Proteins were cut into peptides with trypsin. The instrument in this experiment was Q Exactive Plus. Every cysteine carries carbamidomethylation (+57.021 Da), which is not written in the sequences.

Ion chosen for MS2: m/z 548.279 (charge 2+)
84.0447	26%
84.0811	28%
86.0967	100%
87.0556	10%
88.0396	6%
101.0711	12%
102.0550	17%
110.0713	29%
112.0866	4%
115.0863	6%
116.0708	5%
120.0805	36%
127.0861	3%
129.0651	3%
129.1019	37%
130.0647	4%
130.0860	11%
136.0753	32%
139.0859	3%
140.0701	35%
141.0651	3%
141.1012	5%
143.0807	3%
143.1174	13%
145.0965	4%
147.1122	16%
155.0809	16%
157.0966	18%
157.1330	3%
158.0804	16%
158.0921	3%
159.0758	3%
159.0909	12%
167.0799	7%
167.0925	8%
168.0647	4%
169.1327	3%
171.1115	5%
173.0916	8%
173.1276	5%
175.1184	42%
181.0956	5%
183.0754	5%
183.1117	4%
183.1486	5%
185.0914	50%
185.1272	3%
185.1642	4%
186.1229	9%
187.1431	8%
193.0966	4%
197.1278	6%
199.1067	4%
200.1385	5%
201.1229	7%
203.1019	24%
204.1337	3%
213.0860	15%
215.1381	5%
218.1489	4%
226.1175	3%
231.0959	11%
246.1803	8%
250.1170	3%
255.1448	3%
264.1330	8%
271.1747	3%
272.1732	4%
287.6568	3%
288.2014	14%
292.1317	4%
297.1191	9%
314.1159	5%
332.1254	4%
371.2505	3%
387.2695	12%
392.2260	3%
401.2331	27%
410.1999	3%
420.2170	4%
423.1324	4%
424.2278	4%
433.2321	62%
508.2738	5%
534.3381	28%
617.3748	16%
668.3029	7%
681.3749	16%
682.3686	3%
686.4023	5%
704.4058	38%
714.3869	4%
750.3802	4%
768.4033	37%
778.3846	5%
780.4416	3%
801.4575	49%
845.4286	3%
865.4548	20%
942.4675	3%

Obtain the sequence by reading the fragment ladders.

Precursor record: m/z 548.279 | charge 2+ | neutral mass 1094.543 Da.

y-ion ladder, read starting at the C-terminus, from H2O plus a proton (19.018):
y1 175.1184: +156.1006 = R
y2 288.2014: +113.0830 = L/I
y3 387.2695: +99.0681 = V
y4 534.3381: +147.0686 = F
y5 681.3749: +147.0368 = M(+15.99)
y6 768.4033: +87.0284 = S
y7 865.4548: +97.0515 = P
From the final y ion to the whole peptide (MH+): 230.10 = a mass that would fit E + T, or M + V

That gives {230.10}PSM[+15.9949]FVLR; these steps do not settle the rest. L stands for leucine or isoleucine, which have the same mass.

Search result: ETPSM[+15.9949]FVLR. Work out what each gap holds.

230.10 = ET (calculated 230.090)
Total: 1094.543 Da calculated, 1094.543 Da from the precursor.

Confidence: firm, 99%
Fragment assignments: 175.1184 = y1 | 288.2014 = y2 | 387.2695 = y3 | 534.3381 = y4 | 681.3749 = y5 | 768.4033 = y6 | 865.4548 = y7 | 433.2321 = y7^2 | 231.0959 = b2 | 158.0921 = y1-17 | 271.1747 = y2-17 | 617.3748 = y5-64 | 704.4058 = y6-64 | 801.4575 = y7-64 | 401.2331 = y7-64^2 | 424.2278 = y7-18^2 | 213.0860 = b2-18 | 102.0550 = a1 | 203.1019 = a2 | 314.1159 = PSM[+15.9949]-18 internal | 332.1254 = PSM[+15.9949] internal | 84.0447 = immonium E-18 | 86.0967 = immonium L/I | 112.0866 = immonium R-17 | 120.0805 = immonium F